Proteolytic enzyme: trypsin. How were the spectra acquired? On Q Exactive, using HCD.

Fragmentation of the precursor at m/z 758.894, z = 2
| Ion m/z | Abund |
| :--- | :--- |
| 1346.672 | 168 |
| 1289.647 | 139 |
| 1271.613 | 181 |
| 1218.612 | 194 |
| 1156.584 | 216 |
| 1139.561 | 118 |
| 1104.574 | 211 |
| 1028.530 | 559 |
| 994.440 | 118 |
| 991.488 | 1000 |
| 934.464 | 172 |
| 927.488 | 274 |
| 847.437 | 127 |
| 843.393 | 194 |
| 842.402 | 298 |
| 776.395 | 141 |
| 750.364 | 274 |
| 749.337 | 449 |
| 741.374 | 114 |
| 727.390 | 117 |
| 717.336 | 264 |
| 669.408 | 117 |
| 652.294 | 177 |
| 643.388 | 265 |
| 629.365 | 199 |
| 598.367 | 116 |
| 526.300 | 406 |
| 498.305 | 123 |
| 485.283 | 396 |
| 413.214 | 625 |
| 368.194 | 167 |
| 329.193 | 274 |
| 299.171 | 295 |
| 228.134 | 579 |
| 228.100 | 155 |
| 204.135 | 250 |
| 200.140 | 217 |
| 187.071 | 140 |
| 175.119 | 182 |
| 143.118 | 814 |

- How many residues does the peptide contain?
  16 residues.

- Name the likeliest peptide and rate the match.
  [Carbamidomethyl]-LGANIGSAM[Oxidation]GPTGLGK
Match confidence: probable, 85%
Other contenders: none

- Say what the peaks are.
  - a1, 143.118
- a2, 200.140
- y2, 204.135
- b2, 228.134
- b3, 299.171
- b4, 413.214
- a5, 498.305
- b5, 526.300
- y7, 629.365
- y8, 776.395
- y9, 847.437
- y11-CH4SO, 927.488
- y10, 934.464
- y11, 991.488
- y12, 1104.574
- y13, 1218.612
- y14, 1289.647
- y15, 1346.672